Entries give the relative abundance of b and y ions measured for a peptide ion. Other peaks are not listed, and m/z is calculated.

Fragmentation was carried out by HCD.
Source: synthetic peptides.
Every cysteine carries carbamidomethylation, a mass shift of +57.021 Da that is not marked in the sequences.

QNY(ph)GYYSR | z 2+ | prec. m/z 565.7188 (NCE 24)
175.119; 17 (y1) | 243.109; 8 (b2) | 262.151; 60 (y2) |
425.214; 100 (y3) | 486.138; 5 (b3) | 501.689; 10 (y7^2) |
543.160; 2 (b4) | 588.278; 28 (y4) | 645.299; 52 (y5) |
706.223; 2 (b5) | 888.329; 38 (y6) | 1002.372; 11 (y7)

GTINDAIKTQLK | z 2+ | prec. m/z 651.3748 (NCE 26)
147.113; 35 (y1) | 159.076; 12 (b2) | 260.197; 27 (y2) |
272.160; 6 (b3) | 386.203; 10 (b4) | 388.255; 12 (y3) |
401.263; 3 (y7^2) | 458.777; 7 (y8^2) | 489.303; 50 (y4) |
501.230; 17 (b5) | 515.798; 78 (y9^2) | 521.780; 2 (b10^2) |
572.267; 8 (b6) | 572.340; 100 (y10^2) | 578.322; 2 (b11^2) |
617.398; 68 (y5) | 622.864; 22 (y11^2) | 685.352; 16 (b7) |
730.482; 42 (y6) | 801.519; 55 (y7) | 813.446; 3 (b8) |
914.494; 9 (b9) | 916.546; 44 (y8) | 1030.589; 73 (y9) |
1042.553; 17 (b10) | 1143.673; 9 (y10) | 1155.637; 18 (b11)

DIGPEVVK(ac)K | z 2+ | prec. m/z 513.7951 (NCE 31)
147.113; 8 (y1) | 229.118; 25 (b2) | 286.140; 5 (b3) |
317.218; 30 (y2) | 371.229; 48 (y6^2) | 383.193; 10 (b4) |
399.740; 26 (y7^2) | 416.287; 31 (y3) | 515.355; 27 (y4) |
644.398; 26 (y5) | 741.451; 25 (y6) | 798.472; 100 (y7)

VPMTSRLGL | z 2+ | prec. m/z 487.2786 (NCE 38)
132.102; 5 (y1) | 189.123; 1 (y2) | 197.128; 6 (b2) |
437.744; 13 (y8^2) | 458.309; 2 (y4) | 545.341; 14 (y5) |
646.388; 93 (y6) | 777.429; 100 (y7) | 874.482; 27 (y8)

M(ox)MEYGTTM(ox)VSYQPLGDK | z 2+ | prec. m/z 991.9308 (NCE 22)
279.083; 27 (b2) | 319.161; 27 (y3) | 408.126; 25 (b3) |
529.298; 100 (y5) | 571.189; 29 (b4) | 657.357; 32 (y6) |
820.420; 10 (y7) | 852.893; 9 (y15^2) | 907.452; 67 (y8) |
977.341; 9 (b8) | 1006.520; 24 (y9) | 1076.410; 36 (b9) |
1153.556; 17 (y10) | 1254.604; 24 (y11) | 1326.505; 9 (b11) |
1355.651; 16 (y12) | 1412.673; 47 (y13) | 1454.564; 39 (b12) |
1575.736; 15 (y14) | 1704.779; 7 (y15)

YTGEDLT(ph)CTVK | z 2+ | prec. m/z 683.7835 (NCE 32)
147.113; 62 (y1) | 265.118; 93 (b2) | 347.229; 18 (y3) |
507.260; 49 (y4) | 602.252; 20 (y10^2) | 916.385; 32 (y7) |
1102.449; 100 (y9)